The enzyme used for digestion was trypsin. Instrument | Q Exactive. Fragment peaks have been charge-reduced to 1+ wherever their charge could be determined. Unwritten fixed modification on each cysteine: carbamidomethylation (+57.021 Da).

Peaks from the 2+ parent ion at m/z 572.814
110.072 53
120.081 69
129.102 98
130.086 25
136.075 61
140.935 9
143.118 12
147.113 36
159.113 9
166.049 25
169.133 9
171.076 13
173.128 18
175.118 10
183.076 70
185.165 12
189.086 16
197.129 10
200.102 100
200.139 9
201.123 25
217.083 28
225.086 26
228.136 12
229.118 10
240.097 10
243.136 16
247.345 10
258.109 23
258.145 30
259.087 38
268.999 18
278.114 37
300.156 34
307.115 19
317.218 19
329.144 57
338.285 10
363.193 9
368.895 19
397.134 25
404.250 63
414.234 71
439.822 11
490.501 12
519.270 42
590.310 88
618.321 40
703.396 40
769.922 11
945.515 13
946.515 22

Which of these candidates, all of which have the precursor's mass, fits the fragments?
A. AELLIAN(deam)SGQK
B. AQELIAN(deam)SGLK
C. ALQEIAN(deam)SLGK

The answer is B, AQELIAN(deam)SGLK.

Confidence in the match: secure, 99%
Interpreted peaks:
147.113: y1
317.218: y3
404.250: y4
519.270: y5
590.310: y6
703.396: y7
945.515: y9
200.102: b2
329.144: b3
129.102: y1-H2O
130.086: y1-NH3
183.076: b2-NH3
258.145: SGL internal
300.156: IAN(deam) internal